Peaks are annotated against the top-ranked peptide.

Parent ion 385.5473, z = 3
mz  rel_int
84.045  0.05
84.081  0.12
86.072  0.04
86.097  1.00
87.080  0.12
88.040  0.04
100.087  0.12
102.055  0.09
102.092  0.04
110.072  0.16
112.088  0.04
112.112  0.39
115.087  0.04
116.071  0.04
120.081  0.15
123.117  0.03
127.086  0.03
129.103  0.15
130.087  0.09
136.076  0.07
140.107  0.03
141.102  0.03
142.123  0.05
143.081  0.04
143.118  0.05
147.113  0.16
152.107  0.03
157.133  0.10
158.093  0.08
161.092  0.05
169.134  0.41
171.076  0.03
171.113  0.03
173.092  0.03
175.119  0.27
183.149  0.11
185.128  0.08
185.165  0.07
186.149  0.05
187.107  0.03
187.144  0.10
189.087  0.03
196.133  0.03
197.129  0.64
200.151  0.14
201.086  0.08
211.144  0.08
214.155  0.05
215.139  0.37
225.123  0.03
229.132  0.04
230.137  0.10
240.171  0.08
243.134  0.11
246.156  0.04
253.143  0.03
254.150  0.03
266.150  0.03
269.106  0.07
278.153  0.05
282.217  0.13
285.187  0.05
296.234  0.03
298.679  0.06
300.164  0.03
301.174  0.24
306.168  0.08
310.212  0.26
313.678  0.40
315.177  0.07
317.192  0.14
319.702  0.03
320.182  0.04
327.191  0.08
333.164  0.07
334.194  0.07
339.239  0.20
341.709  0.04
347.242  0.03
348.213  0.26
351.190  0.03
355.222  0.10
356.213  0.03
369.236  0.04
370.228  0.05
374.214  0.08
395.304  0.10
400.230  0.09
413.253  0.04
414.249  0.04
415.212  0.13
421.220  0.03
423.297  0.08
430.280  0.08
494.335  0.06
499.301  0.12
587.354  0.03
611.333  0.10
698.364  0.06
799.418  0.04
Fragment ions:
y1 +K 147.113
y2 +M 278.153
y3 +H 415.212
y5 +PV 611.333
y5++ 306.168
y6 +S 698.364
y7 +T 799.418
b2 +LE 243.134
y1-H2O 129.103
y1-NH3 130.087
b2-H2O 225.123
a2 215.139
internal SPVH 421.220
immonium E-H2O 84.045
immonium K-NH3 84.081
immonium L/I 86.097
immonium E 102.055
immonium H 110.072
Rank 1: LELTSPVHMK
Conf.: 99%
Modified residues: none
Formula: C51H87N13O15S
Calculated monoisotopic mass: 1153.6165 Da
Precursor error: +3.1 ppm
Explained intensity: 28%
Bond coverage: 7 of 9
Neutral mass: 1153.620 Da
Order not fixed by the main ion series: L1-E2, P6-V7

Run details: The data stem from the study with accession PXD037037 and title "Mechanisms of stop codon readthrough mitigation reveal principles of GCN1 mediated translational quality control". Species in the dataset: Caenorhabditis elegans and Homo sapiens. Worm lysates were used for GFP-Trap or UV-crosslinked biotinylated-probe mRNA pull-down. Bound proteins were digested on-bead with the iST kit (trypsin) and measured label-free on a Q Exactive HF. Proteolysis: trypsin. Spectra from Q Exactive HF, fragmentation method HCD.